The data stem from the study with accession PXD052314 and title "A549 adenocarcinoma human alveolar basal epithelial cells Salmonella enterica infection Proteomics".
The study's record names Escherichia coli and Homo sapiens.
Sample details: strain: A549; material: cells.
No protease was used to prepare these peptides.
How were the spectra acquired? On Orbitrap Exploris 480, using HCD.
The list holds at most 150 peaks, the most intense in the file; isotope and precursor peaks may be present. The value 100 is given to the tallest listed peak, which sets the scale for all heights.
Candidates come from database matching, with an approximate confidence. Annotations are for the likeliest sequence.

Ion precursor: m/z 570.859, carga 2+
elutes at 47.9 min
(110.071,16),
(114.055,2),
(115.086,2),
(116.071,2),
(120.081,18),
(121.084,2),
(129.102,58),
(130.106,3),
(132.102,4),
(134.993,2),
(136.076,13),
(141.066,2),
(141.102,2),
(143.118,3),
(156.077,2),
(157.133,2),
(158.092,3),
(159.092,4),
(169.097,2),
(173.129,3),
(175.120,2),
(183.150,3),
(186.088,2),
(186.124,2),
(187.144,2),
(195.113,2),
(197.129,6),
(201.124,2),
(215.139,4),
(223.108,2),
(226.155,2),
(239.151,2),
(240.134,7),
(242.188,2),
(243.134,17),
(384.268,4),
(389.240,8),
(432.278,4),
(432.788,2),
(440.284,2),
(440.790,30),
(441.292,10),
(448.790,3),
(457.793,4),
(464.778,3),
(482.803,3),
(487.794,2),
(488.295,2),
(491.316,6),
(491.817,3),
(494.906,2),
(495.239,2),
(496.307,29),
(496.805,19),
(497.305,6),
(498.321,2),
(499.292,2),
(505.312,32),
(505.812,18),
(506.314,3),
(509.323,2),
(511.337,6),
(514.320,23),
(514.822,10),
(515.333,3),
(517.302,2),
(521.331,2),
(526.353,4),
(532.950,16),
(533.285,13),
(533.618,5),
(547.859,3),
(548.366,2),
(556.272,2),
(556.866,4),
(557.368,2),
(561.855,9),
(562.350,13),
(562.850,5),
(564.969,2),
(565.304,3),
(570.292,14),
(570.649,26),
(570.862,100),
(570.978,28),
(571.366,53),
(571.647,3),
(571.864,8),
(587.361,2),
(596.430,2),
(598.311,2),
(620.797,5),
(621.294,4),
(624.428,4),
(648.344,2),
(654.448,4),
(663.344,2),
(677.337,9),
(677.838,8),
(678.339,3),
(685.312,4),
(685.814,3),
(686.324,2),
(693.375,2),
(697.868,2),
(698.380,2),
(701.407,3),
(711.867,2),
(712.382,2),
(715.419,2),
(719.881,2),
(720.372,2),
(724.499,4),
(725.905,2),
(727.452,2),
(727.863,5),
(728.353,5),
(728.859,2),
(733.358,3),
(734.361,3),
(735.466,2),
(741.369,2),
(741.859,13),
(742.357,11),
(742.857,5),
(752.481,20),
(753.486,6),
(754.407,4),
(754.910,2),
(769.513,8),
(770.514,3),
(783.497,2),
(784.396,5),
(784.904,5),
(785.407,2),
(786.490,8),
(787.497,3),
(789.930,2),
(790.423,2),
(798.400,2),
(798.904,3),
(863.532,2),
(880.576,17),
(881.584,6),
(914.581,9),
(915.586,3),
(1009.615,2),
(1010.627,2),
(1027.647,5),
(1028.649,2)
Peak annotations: 132.102 is y1; 389.240 is y3; 517.302 is y4; 786.490 is y6; 914.581 is y7; 457.793 is y7++; 114.055 is b1; 511.337 is b4; 752.481 is b6; 880.576 is b7; 440.790 is b7++; 1009.615 is b8; 505.312 is b8++; 243.134 is y2-H2O; 499.292 is y4-H2O; 448.790 is y7-H2O++; 432.278 is b7-NH3++; 496.307 is b8-H2O++; 561.855 is precursor-H2O++; 562.350 is precursor-NH3++; 570.862 is precursor++; 441.292 is b7++ iso1; 496.805 is b8-H2O++ iso1; 497.305 is b8-H2O++ iso2; 505.812 is b8++ iso1; 506.314 is b8++ iso2; 562.850 is precursor-NH3++ iso1; 571.366 is precursor++ iso1; 571.864 is precursor++ iso2; 753.486 is b6 iso1; 787.497 is y6 iso1; 881.584 is b7 iso1; 915.586 is y7 iso1; 1010.627 is b8 iso1
Matches:
- (ac)-ALKRIQKEL | 0.99
Mods: acetylation on the N-terminus
Theoretical neutral mass: 1139.7026 Da
Bond coverage: 8 of 8